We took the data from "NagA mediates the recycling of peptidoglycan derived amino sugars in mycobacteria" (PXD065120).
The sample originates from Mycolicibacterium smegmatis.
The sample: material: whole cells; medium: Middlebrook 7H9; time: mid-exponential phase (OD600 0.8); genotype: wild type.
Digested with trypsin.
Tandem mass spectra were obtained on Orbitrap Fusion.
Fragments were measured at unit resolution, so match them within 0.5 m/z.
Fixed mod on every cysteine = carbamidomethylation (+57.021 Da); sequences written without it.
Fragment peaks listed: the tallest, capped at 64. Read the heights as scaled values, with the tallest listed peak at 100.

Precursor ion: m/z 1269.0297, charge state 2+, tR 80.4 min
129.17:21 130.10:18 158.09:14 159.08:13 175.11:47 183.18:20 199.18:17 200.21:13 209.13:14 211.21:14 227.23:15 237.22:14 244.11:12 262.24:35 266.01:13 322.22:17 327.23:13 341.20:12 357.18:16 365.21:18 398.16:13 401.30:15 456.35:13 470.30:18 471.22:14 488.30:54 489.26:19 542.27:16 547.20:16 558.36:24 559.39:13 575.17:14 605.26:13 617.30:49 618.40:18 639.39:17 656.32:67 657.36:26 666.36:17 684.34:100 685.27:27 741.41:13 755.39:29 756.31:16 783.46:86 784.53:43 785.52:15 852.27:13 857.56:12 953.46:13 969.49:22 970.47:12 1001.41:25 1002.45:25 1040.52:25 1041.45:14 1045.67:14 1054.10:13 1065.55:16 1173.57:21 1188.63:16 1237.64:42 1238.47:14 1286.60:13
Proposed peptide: DTSDQHVWAFLGDGEM(ox)DEPESR
Estimated confidence: 0.99
Could also be: none
Chemical formula: C106H153N29O42S
Bonds covered: 11 of 21
Measured neutral mass: 2536.045 Da
Stretches of unproven order: D1-Q5, F10-L11, G12-D13, G14-D17, P19-E20
Identified fragments:
y1 175.11
b2-H2O 199.18
y2 262.24
b4-H2O 401.30
y4-H2O 470.30
y4 488.30
y4+i 489.26
b5 547.20
y5 617.30
y5+i 618.40
a6 656.32
b6-H2O 666.36
b6 684.34
b6+i 685.27
a7 755.39
b7 783.46
b7+i 784.53
b8 969.49
b8+i 970.47
b9 1040.52
b9+i 1041.45
y9 1065.55
y11 1237.64
y11+i 1238.47